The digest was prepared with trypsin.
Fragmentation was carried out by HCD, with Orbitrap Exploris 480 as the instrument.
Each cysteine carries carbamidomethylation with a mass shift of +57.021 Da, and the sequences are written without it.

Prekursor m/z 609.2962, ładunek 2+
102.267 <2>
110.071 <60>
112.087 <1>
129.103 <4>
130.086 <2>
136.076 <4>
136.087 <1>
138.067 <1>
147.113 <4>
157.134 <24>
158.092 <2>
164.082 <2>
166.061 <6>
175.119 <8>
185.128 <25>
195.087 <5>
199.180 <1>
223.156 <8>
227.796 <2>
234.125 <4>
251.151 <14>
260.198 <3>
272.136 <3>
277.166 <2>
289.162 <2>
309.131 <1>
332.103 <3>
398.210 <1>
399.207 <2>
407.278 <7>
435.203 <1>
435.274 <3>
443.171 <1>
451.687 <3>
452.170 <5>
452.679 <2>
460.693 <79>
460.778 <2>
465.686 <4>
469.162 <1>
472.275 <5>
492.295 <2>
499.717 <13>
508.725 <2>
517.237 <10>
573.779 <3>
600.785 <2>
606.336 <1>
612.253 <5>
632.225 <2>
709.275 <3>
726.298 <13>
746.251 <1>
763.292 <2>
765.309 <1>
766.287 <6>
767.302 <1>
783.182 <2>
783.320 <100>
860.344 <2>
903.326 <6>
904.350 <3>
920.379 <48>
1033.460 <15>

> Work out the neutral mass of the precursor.
A neutral mass of 1216.578 Da follows from (m/z − 1.00728) × 2.

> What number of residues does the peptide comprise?
10 residues.

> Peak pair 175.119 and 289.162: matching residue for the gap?
Taking the difference yields 114.043, in agreement with asparagine (N), residue mass 114.043.

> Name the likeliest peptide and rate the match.
ALLHGNCYNR (firm)

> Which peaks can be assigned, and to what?
y6: 783.320
y7^2+: 460.693
imm H: 110.071
y7: 920.379
b2: 185.128
a2: 157.134
y8: 1033.460
internal LH: 251.151
y5: 726.298
y8^2+: 517.237
y1: 175.119
internal LH-28: 223.156
a4: 407.278
y6-17: 766.287
internal HG: 195.087
y4: 612.253
imm Y: 136.076
y5-17: 709.275
y2-17: 272.136
y9^2+: 573.779
b4: 435.274
internal GNC: 332.103
p-17^2+: 600.785
y2: 289.162
b5: 492.295
y8-17^2+: 508.725
y1-17: 158.092
internal HGNC: 469.162
imm R-17: 112.087
y3-17: 435.203
b6: 606.336
internal HGN: 309.131

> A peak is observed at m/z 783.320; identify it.
The peak at m/z 783.320 is the ion y6, which here means the last 6 residues (GNCYNR), charge 1+.

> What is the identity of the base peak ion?
mz=783.320; ion=y6; description=the last 6 residues (GNCYNR), charge 1+

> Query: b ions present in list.
b2, b4, b5 and b6.